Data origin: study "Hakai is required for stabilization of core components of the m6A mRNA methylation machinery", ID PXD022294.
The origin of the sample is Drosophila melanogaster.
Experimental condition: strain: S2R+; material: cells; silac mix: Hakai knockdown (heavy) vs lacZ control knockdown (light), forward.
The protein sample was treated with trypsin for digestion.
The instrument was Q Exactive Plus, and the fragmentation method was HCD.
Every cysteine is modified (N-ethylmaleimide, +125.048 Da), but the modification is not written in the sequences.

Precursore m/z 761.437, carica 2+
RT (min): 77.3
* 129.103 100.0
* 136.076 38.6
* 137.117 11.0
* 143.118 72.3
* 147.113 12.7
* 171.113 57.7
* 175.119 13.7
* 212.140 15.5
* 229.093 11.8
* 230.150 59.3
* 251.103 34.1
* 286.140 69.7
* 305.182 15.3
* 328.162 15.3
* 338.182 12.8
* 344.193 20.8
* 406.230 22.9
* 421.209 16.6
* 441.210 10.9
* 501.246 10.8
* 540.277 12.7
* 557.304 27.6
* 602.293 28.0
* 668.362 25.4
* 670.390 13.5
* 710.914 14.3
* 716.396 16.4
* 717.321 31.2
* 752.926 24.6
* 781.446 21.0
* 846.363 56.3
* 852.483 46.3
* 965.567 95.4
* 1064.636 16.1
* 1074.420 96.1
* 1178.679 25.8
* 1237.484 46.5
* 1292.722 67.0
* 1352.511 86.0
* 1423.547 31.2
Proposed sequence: TKNNVLALYVTSAK (prob. 99%)
Modified residues: none; Theoretical neutral mass: 1520.8562 Da; Share of listed intensity explained: 51%; Bonds covered: 11 of 13; Precursor neutral mass: 1520.859 Da
Explained peaks: y_1 at 147.113, y_3 at 305.182, y_4 at 406.230, y_6 at 668.362, y_7 at 781.446, y_8 at 852.483, y_9 at 965.567, y_10 at 1064.636, y_11 at 1178.679, y_12 at 1292.722, y_13^2 at 710.914, b_2 at 230.150, b_3 at 344.193, b_5 at 557.304, b_6 at 670.390, y_1-H2O at 129.103, b_2-H2O at 212.140, b_4-NH3 at 441.210, b_5-NH3 at 540.277, precursor-NH3^2 at 752.926, internal NN at 229.093, internal NNV at 328.162, imm(Y) at 136.076
Likely co-fragmented peptide: VADYCEDTYYR (2+), giving b_2 at 171.113, y_1 at 175.119, b_3 at 286.140, y_2 at 338.182, y_3 at 501.246, y_4 at 602.293, y_5 at 717.321, y_6 at 846.363, y_7 at 1074.420, y_8 at 1237.484, y_9 at 1352.511, y_10 at 1423.547